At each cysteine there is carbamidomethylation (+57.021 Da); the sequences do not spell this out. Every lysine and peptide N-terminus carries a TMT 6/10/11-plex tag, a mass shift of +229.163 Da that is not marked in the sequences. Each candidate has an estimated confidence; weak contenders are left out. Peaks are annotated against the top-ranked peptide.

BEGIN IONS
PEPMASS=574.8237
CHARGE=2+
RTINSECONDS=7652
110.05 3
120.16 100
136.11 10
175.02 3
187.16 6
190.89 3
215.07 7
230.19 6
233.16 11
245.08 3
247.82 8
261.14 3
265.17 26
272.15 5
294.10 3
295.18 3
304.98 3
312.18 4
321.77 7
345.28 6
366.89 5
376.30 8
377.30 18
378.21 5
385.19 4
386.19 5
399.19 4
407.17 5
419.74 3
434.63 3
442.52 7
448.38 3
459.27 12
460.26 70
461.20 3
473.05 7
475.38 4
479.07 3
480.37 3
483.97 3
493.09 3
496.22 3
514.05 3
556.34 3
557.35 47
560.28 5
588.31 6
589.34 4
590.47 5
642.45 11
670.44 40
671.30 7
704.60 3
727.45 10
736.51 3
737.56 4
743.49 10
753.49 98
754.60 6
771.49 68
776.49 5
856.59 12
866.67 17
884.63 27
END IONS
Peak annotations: y2 = 265.17; b1 = 345.28; b2 = 460.26; b3 = 557.35; b4 = 670.44; b5 = 771.49; b6 = 884.63; b5-H2O = 753.49; b6-H2O = 866.67; a4 = 642.45; a5 = 743.49; a6 = 856.59; Imm-F = 120.16; b2 isotope = 461.20; b4 isotope = 671.30; b5-H2O isotope = 754.60
Proposed sequence: DDPITLFV
Reliability: confident, 99%
Elemental formula: C51[13C]4H86N9[15N]O16 | Bond coverage: 6 of 7 | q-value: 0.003 | Taxon: Homo sapiens | Cleavage: one end was not made by the enzyme

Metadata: The analysed material came from Homo sapiens. Cleavage enzyme: trypsin. The instrument in this experiment was Orbitrap Fusion; ions were fragmented by HCD. Fragment m/z values are accurate only to about 0.5.